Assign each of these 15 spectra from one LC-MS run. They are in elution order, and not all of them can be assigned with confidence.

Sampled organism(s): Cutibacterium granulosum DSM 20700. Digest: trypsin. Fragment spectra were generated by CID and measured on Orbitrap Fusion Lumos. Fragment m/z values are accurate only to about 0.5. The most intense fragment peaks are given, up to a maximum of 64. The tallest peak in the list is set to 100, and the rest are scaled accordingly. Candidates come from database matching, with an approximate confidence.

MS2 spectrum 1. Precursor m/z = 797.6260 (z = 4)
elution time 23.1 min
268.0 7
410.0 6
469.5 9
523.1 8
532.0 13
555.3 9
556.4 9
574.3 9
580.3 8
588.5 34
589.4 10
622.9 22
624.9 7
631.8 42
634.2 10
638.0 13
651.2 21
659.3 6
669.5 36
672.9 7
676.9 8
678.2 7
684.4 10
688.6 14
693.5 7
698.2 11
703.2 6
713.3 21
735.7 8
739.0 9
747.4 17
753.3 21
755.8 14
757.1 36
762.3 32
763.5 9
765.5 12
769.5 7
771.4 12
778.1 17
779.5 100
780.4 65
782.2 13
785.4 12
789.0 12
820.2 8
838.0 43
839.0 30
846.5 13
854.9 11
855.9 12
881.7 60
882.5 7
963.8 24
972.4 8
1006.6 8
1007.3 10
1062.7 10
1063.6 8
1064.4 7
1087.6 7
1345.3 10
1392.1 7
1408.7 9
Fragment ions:
659.3,y6
580.3,y11^2
688.6,y13^2 +ES
838.0,y16^2 +SPD
881.7,y17^2 +S
1006.6,y19^2 +SY
574.3,b5
703.2,b6 +E
532.0,b9^2 +ETE
588.5,b10^2 +L
631.8,b11^2 +S
713.3,b12^2 +Y
757.1,b13^2 +S
676.9,b18^3
739.0,b20^3 +GE
555.3,y5-17
769.5,y7-18
556.4,b5-18
First choice: GLEHHEETELSYSSPDESGEVSKSEAKPK as its M+1 isotope (confidence 90%)
PTMs: none
Chemical formula: C134H208N36O54
Theoretical neutral mass: 3185.4637 Da
Share of listed intensity explained: 33%
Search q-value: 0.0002
Source protein: Protein translocase subunit SecA (secA, U1GM93)

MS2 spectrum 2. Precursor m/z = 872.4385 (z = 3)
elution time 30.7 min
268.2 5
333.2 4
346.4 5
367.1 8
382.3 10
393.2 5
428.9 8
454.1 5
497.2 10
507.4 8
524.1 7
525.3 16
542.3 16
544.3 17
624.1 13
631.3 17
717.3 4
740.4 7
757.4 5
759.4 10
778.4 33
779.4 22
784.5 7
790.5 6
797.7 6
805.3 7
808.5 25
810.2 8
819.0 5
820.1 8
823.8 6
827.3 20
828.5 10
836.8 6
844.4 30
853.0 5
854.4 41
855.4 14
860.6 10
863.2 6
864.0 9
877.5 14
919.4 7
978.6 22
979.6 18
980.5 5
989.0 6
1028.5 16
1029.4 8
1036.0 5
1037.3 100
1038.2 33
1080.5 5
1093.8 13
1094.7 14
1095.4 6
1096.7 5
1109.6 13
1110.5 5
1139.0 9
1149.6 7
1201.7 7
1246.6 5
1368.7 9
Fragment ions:
544.3,y5
631.3,y6 +S
778.4,y7 +F
877.5,y8 +V
978.6,y9 +T
1109.6,y10 +M
1246.6,y11 +H
624.1,y11^2
759.4,y14^2 +GTI
1037.3,y19^2
1093.8,y20^2 +L
542.3,b6
1368.7,b14
1036.0,b20^2
525.3,b6-17
1080.5,b11-17
860.6,b17-18^2
1028.5,y19-17^2 or y19-18^2
979.6,y9+i
1110.5,y10+i
First choice: AAASQLPPHSHGTIHMTVFSPASNR as its M+1 isotope (confidence 80%)

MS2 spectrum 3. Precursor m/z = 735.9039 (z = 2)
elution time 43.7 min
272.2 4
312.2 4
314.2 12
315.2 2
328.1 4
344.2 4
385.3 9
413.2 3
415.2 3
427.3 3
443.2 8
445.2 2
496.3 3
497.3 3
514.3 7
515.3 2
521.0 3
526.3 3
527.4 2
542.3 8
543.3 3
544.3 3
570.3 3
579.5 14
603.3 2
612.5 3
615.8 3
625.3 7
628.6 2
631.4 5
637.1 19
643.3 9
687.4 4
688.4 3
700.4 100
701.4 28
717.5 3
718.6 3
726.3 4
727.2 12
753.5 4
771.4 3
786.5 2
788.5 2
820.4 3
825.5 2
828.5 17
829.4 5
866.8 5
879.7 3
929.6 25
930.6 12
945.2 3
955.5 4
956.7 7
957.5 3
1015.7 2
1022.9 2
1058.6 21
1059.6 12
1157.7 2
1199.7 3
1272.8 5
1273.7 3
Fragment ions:
272.2,y2 +PR
385.3,y3 +L
603.3,y5 +SM
700.4,y6 +P
828.5,y7 +K
929.6,y8 +T
1058.6,y9 +E
1157.7,y10 +V
579.5,y10^2
1272.8,y11 +D
637.1,y11^2
314.2,b3 +VVD
413.2,b4 +V
542.3,b5 +E
643.3,b6 +T
771.4,b7 +K
955.5,b9 +PS
1199.7,b11 +ML
625.3,b6-18
753.5,b7-18
514.3,a5
727.2,precursor-18^2
543.3,b5+i
701.4,y6+i
829.4,y7+i
930.6,y8+i
1059.6,y9+i
1273.7,y11+i
First choice: VVDVETKPSMLPR (confidence 99%)
PTMs: none
Chemical formula: C64H111N17O20S
Theoretical neutral mass: 1469.7912 Da
Precursor mass error: +1.4 ppm
Share of listed intensity explained: 75%
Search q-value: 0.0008
Source protein: DNA-directed RNA polymerase subunit alpha (rpoA, U1ETJ2)

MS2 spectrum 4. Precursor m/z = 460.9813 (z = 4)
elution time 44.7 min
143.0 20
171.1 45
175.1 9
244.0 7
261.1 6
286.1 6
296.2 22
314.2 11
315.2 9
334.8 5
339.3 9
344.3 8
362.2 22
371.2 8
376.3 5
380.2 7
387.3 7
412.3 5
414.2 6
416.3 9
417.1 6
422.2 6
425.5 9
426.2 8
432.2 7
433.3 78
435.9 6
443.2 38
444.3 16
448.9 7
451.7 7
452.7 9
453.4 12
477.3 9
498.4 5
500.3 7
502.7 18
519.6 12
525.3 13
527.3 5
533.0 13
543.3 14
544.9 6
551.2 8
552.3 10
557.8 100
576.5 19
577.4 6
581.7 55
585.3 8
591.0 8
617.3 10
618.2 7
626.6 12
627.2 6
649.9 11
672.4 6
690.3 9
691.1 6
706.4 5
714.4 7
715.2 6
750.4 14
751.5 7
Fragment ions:
175.1,y1 +R
387.3,y3 +VL
453.4,y7^2
502.7,y8^2 +V
576.5,y9^2 +F
649.9,y10^2 +F
714.4,y11^2 +E
519.6,y13^3 +GA
557.8,y14^3 +N[+0.9840]
581.7,y15^3 +A
171.1,b2 +VA
286.1,b3 +N[+0.9840]
414.2,b5 +GA
543.3,b6 +E
690.3,b7 +F
525.3,b6-18
672.4,b7-18
First choice: VAN[+0.9840]GAEFFVHHEDVLR (confidence 95%)
PTMs: deamidation on N3
Chemical formula: C83H121N23O25
Theoretical neutral mass: 1839.8904 Da
Precursor mass error: +3.1 ppm
Share of listed intensity explained: 41%
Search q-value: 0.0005
Source protein: TIGR03085 family protein (H641_01783, U1FEH4)

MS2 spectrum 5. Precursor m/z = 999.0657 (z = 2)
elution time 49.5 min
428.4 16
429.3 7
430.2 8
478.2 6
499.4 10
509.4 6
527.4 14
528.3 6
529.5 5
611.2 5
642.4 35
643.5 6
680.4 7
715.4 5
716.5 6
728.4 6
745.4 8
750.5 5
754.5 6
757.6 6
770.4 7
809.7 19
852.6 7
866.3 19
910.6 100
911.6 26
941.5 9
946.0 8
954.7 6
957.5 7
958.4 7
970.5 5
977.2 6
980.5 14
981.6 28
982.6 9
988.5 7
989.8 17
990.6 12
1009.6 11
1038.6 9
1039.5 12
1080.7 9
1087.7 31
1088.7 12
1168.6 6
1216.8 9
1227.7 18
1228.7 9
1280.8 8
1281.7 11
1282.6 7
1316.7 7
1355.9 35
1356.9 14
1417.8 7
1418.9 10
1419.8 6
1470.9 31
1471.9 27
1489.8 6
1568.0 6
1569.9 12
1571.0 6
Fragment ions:
430.2,y4
910.6,y9
1009.6,y10 +V
1080.7,y11 +A
1227.7,y12 +F
1355.9,y13 +Q
1470.9,y14 +N[+0.9840]
1569.9,y15 +V
428.4,b4
527.4,b5 +V
642.4,b6 +N[+0.9840]
770.4,b7 +Q
988.5,b9 +FA
1087.7,b10 +V
1568.0,b15
509.4,b5-18
970.5,b9-18
499.4,a5
528.3,b5+i
643.5,b6+i
911.6,y9+i
1088.7,b10+i
1228.7,y12+i
1356.9,y13+i
1471.9,y14+i
1571.0,y15+i
First choice: KVTVVN[+0.9840]QFAVPQGVVGPTR (confidence 90%); else KVTVVNQ[+0.9840]FAVPQGVVGPTR (confidence 10%)
The fragments leave the site open.
PTMs: deamidation on N6
Chemical formula: C90H149N25O26
Theoretical neutral mass: 1996.1106 Da
Precursor mass error: +3.1 ppm
Share of listed intensity explained: 58%
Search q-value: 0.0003
Source protein: Glycosyltransferase, group 1 family protein (H641_03727, U1GGB8)

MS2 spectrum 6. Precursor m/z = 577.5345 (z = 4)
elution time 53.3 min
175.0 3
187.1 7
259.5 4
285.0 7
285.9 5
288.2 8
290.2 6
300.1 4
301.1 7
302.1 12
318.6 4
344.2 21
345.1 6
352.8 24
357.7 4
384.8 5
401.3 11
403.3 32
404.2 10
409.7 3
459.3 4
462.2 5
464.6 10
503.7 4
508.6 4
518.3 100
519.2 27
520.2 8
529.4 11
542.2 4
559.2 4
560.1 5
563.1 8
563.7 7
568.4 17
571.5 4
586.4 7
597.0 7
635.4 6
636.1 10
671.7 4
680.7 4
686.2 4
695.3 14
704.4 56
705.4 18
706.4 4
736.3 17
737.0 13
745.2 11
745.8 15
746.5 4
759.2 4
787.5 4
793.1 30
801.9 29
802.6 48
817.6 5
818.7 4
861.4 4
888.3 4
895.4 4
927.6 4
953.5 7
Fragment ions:
175.0,y1 +R
290.2,y2 +D
403.3,y3 +L
518.3,y4 +D
704.4,y5 +W
352.8,y5^2
817.6,y6 +L
636.1,b5
695.3,b12^2
745.8,b13^2 +T
801.9,b14^2 +L
736.3,b13-18^2
793.1,b14-18^2
705.4,y5+i
First choice: FHHDVMLNSHGLTLWDLDR as its M+1 isotope (confidence 65%); else FHHDVMLN[+0.9840]SHGLTLWDLDR (confidence 35%)
Either deamidation, or the instrument picked a heavier isotope.
Source protein: Alpha-ketoglutarate decarboxylase (kgd, U1F1W3)

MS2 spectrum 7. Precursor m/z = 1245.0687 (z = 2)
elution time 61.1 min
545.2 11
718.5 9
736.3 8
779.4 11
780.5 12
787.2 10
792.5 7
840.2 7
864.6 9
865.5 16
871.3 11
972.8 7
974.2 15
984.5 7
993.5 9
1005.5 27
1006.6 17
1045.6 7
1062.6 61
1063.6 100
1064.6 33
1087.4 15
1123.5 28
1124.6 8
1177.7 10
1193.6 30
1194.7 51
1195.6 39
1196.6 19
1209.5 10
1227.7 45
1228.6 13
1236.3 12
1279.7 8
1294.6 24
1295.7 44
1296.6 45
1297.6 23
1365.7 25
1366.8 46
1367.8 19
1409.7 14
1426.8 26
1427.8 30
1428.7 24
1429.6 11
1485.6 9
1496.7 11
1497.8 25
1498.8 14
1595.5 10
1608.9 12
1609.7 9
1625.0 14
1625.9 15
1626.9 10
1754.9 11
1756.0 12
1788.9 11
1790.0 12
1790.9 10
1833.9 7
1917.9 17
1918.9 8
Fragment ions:
545.2,y5
779.4,y7 +SF
1005.5,y9 +PE
1062.6,y10 +G
1193.6,y11 +M
1294.6,y12 +T
1365.7,y13 +A
1496.7,y14 +M
1754.9,y16 +EQ[+0.9840]
1917.9,y17 +Y
864.6,b6
993.5,b7 +Q[+0.9840]
1124.6,b8 +M
1296.6,b10 +AT
1427.8,b11 +M
1045.6,y10-17
1608.9,y15-17
718.5,b5-17
1177.7,b9-18
1279.7,b10-17
1409.7,b11-18
1236.3,precursor-18^2
1006.6,y9+i
1297.6,b10+i
1428.7,b11+i
1609.7,y15-17+i
1756.0,y16+i
1918.9,y17+i
First choice: KWQEYEQ[+0.9840]MATMGPESFAIDAR (confidence 50%); else KWQEYEQMATMGPESFAIDAR as its M+1 isotope (confidence 35%); else KWQ[+0.9840]EYEQMATMGPESFAIDAR (confidence 10%)

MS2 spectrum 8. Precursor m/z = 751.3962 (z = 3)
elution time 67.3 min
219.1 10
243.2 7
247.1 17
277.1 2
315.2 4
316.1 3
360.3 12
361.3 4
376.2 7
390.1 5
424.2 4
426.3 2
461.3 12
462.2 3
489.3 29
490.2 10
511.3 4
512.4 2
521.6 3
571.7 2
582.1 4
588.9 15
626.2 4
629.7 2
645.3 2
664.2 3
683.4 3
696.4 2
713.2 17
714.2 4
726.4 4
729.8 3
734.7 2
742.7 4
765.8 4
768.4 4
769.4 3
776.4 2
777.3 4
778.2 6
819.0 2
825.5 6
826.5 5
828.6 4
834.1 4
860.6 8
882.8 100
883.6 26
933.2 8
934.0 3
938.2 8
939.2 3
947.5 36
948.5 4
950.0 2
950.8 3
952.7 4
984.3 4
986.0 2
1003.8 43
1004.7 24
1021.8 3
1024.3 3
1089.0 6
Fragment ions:
713.2,y13^2
834.1,y15^2 +LE
882.8,y16^2 +P
588.9,y16^3
947.5,y17^2 +E
1003.8,y18^2 +I
247.1,b2 +FV
360.3,b3 +I
489.3,b4 +E
828.6,b7 +PLE
219.1,a2
461.3,a4
361.3,b3+i
490.2,b4+i
First choice: FVIEPLEPGFGYTVGN[+0.9840]SLRR (confidence 50%)

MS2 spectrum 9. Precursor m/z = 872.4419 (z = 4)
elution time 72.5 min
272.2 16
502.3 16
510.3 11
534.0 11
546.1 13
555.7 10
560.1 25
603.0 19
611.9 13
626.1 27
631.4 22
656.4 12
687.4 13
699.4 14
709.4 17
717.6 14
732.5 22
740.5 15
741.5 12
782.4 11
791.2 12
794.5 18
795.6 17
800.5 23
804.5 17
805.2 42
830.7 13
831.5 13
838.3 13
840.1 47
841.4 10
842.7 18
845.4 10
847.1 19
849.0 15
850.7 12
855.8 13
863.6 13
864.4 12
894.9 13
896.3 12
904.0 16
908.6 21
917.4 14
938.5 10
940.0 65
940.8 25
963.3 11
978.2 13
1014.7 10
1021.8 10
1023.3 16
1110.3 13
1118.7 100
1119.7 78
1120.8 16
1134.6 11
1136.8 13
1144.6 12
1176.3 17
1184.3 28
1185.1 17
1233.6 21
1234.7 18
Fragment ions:
272.2,y2 +PR
631.4,y5 +DMI
794.5,y6 +Y
908.6,y7 +N
1021.8,y8 +I
1118.7,y9 +P
560.1,y9^2
840.1,y15^2
534.0,b10^2
611.9,b12^2 +GV
732.5,b15^2 +VAA
904.0,b18^2 +ETI
940.0,b19^2 +A
1184.3,b24^2
1119.7,y9+i
First choice: LMLAHTAEAQGVVAAETIAGAETMPINYDMIPR as its M+2 isotope (confidence 90%)
PTMs: none
Chemical formula: C151H246N40O48S3
Theoretical neutral mass: 3483.7200 Da
Share of listed intensity explained: 40%
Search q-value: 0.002

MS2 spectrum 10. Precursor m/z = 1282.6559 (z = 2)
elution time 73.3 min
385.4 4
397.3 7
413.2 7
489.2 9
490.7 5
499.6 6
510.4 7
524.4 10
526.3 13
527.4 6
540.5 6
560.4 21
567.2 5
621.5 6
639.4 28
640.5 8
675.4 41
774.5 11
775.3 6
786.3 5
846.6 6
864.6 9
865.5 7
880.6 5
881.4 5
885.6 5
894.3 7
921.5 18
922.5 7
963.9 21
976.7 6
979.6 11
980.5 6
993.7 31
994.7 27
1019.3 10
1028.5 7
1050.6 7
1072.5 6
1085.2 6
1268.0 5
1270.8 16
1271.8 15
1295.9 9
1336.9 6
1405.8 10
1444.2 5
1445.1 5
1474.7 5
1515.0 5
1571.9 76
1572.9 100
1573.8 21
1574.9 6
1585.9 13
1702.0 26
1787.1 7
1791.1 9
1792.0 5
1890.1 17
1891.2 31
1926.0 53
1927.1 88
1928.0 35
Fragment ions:
489.2,y5
560.4,y6 +A
675.4,y7 +N[+0.9840]
774.5,y8 +V
921.5,y9 +F
1050.6,y10 +E
1270.8,y12 +GY
1474.7,y14 +GF
1571.9,y15 +P
1926.0,y18 +PQE
963.9,y18^2
397.3,b4
510.4,b5 +I
639.4,b6 +E
864.6,b8 +PQ
993.7,b9 +E
1515.0,b14
1791.1,b16 +EF
1890.1,b17 +V
1019.3,y19-18^2
621.5,b6-18
846.6,b8-18
976.7,b9-17
1072.5,b10-18
640.5,b6+i
775.3,y8+i
922.5,y9+i
1271.8,y12+i
1792.0,b16+i
First choice: VIIAIEPQEPGFGYEFVN[+0.9840]AVTGGR (confidence 98%)
PTMs: deamidation on N18
Chemical formula: C118H178N28O36
Theoretical neutral mass: 2563.2959 Da
Precursor mass error: +0.5 ppm
Share of listed intensity explained: 47%
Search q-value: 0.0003
Source protein: Elongation factor G (fusA, A0A9X5LUN3)

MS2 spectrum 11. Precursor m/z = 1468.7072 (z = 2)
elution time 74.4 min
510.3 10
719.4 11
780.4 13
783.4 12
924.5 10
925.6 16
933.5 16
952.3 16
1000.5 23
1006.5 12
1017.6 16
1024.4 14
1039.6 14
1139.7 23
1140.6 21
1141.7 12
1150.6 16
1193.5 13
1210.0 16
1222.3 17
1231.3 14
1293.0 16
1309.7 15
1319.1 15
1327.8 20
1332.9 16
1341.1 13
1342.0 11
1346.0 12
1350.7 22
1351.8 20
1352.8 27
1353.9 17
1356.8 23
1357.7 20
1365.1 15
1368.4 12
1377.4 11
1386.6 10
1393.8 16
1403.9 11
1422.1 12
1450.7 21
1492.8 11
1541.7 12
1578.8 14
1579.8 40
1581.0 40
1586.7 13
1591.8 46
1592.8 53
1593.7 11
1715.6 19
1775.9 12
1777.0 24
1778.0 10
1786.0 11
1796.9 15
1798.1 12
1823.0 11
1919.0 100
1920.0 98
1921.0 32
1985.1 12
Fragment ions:
510.3,y4
1006.5,y8
1393.8,y12
1591.8,y14 +PT
1919.0,y17 +PTE
783.4,b7
1017.6,b9 +SF
1000.5,b9-17
1327.8,b12-17
1592.8,y14+i
1920.0,y17+i
First choice: WIGQANLSFPTEPTGGSWGEFYATYR as its M+1 isotope (confidence 50%)

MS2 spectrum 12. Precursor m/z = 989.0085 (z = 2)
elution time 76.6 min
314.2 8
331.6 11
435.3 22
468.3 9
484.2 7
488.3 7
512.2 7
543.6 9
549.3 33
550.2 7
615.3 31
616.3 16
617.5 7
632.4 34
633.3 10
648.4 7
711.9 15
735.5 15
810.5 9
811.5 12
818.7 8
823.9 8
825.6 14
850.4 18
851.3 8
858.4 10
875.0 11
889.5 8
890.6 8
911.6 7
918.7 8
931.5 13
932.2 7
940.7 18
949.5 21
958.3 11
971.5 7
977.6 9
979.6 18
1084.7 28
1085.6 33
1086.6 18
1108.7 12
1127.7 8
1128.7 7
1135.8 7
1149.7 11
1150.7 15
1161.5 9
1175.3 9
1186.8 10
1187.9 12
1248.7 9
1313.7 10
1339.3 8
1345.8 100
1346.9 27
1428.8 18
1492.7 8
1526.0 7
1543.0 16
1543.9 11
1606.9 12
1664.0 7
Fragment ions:
435.3,y3 +PYR
549.3,y4 +N
648.4,y5 +V
735.5,y6 +S
850.4,y7 +N[+0.9840]
949.5,y8 +V
1149.7,y10 +SL
1248.7,y11 +V
1345.8,y12 +P
1606.9,y14 +NF
875.0,y16^2 +AA
632.4,b6
1127.7,b11
1428.8,b14 +N[+0.9840]SV
1543.0,b15 +N
468.3,b5-17
615.3,b6-17
810.5,b8-18
811.5,b8-17
931.5,y8-18 or y17^2
550.2,y4+i
616.3,b6-17+i
633.3,b6+i
851.3,y7+i
1128.7,b11+i
1346.9,y12+i
1543.9,b15+i
First choice: DLAANFPVSLVN[+0.9840]SVNPYR (confidence 98%)
PTMs: deamidation on N12
Chemical formula: C89H137N23O28
Theoretical neutral mass: 1976.0003 Da
Precursor mass error: +1.1 ppm
Share of listed intensity explained: 55%
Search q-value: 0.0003

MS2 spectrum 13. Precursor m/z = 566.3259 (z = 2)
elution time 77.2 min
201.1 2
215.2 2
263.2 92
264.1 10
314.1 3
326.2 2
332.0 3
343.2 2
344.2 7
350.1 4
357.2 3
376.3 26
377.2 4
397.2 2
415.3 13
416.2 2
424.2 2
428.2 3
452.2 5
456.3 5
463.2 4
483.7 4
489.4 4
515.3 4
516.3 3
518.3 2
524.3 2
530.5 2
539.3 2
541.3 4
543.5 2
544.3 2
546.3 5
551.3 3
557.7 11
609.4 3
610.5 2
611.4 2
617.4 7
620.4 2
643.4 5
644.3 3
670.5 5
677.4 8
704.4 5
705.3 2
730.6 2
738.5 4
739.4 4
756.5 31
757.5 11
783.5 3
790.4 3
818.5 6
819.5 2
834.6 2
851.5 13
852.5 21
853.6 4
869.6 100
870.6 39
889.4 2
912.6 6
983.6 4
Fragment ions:
263.2,y2 +PF
376.3,y3 +L
489.4,y4 +I
617.4,y5 +Q
704.4,y6 +S
818.5,y7 +N
201.1,b2 +SL
428.2,b4 +IN
515.3,b5 +S
643.4,b6 +Q
756.5,b7 +I
869.6,b8 +L
738.5,b7-18
851.5,b8-18
852.5,b8-17
557.7,precursor-18^2
377.2,y3+i
705.3,y6+i
757.5,b7+i
819.5,y7+i
853.6,b8-17+i
870.6,b8+i
First choice: SLINSQILPF (confidence 99%)
PTMs: none
Chemical formula: C53H86N12O15
Theoretical neutral mass: 1130.6336 Da
Precursor mass error: +3.3 ppm
Share of listed intensity explained: 73%
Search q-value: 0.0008

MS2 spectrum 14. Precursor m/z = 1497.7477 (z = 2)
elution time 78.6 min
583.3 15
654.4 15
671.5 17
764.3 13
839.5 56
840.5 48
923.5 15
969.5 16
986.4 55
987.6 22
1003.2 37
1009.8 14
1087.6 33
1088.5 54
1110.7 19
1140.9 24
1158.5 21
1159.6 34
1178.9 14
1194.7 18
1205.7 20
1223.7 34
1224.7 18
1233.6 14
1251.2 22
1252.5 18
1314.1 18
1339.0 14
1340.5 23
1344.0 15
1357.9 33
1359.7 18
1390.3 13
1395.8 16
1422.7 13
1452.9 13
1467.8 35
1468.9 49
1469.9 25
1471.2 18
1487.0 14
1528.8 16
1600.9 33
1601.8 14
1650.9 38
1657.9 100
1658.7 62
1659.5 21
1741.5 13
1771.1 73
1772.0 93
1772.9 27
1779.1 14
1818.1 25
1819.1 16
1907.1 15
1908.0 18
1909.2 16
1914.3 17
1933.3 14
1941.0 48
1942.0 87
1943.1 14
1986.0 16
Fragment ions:
583.3,y4
654.4,y5 +A
839.5,y7 +GQ
986.4,y8 +F
1087.6,y9 +T
1158.5,y10 +A
1357.9,y12 +QA
1487.0,y13 +Q[+0.9840]
1772.0,y16 +LGD
1942.0,y18 +GI
671.5,b6
1110.7,b11
1223.7,b12 +I
969.5,y8-17
1205.7,b12-18
987.6,y8+i
1224.7,b12+i
1772.9,y16+i
1943.1,y18+i
First choice: ESLLIDTPIAGILGDQ[+0.9840]QAATFGQAC[+57.0215]FEK (confidence 65%); else ESLLIDTPIAGILGDQQ[+0.9840]AATFGQAC[+57.0215]FEK (confidence 15%); else ESLLIDTPIAGILGDQQAATFGQAC[+57.0215]FEK as its M+1 isotope (confidence 10%); else ESLLIDTPIAGILGDQQAATFGQ[+0.9840]AC[+57.0215]FEK (confidence 10%)

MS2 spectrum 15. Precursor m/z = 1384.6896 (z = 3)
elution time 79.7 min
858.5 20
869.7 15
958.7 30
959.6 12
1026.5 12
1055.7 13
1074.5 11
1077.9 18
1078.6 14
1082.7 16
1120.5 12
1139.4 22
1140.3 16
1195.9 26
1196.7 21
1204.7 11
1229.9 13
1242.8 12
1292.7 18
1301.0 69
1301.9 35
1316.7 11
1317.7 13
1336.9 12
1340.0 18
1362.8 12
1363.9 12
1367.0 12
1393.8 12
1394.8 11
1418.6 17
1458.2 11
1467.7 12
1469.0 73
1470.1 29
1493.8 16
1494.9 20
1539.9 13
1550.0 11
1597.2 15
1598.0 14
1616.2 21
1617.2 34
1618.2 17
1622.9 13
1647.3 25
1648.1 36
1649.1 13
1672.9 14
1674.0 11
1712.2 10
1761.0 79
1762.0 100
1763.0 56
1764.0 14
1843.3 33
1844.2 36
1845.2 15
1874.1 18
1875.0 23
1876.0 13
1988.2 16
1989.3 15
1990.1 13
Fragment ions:
958.7,y8
1204.7,y10 +MD
1493.8,y13 +TGM
1761.0,y16 +PAV
1874.1,y17 +L
1418.6,y25^2
1712.2,y30^2
858.5,b7
1316.7,b11
1672.9,b14 +QID
1875.0,b33^2
1317.7,y11-18
1026.5,b17^2 or a9
1539.9,b27^2 or b13-18
959.6,y8+i
1674.0,b14+i
1762.0,y16+i
First choice: DLQEDKEPVFDQIDQ[+0.9840]LHLLLPAVTGMMDTAVFHLDR as its M+1 isotope (confidence 30%); else DLQEDKEPVFDQ[+0.9840]IDQLHLLLPAVTGMMDTAVFHLDR as its M+1 isotope (confidence 30%); else DLQEDKEPVFDQIDQ[+0.9840]LHLLLPAVTGMMDTAVFHLDR[+0.9840] (confidence 5%); else DLQEDKEPVFDQ[+0.9840]IDQLHLLLPAVTGMMDTAVFHLDR[+0.9840] (confidence 5%)